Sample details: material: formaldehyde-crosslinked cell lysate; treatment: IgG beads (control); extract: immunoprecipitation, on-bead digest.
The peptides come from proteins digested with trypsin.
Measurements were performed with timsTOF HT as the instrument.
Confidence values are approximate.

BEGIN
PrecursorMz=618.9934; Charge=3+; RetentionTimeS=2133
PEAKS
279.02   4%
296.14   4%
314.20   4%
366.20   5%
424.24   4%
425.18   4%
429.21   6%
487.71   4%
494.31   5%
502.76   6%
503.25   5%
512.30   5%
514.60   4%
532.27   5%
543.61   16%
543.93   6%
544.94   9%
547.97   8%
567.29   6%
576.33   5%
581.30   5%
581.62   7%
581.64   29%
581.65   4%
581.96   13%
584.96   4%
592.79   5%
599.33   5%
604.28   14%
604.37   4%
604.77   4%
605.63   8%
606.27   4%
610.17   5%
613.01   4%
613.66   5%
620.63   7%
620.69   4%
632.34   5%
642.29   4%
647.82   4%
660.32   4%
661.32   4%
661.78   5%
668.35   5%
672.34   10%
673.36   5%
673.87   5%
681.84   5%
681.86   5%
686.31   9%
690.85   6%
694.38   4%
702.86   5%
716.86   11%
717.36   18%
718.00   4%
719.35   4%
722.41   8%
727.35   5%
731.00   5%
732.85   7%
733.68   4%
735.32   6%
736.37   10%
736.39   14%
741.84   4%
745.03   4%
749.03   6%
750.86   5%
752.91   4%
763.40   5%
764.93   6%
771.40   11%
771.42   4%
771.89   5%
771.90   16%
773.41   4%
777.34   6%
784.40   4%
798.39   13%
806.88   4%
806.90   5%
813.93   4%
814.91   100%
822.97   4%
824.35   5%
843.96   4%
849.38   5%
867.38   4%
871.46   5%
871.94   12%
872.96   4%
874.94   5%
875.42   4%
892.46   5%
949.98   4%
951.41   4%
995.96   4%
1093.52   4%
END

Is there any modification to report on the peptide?
Nope.

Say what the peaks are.
722.41 y(6), 532.27 y(9)(2+) +PDE, 771.40 y(13)(2+), 814.91 y(14)(2+) +S, 871.46 y(15)(2+) +L, 314.20 b(3) +ILS, 502.76 b(9)(2+), 567.29 b(10)(2+) +E, 716.86 b(13)(2+) +LDA, 798.39 b(14)(2+) +Y, 727.35 y(12)-NH3(2+), 672.34 b(12)-H2O(2+), 717.36 b(13)(2+) isotope, 771.90 y(13)(2+) isotope

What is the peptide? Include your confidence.
ILSAHRNPDELDAYIK 99%

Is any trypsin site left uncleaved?
It contains 1, located after R6.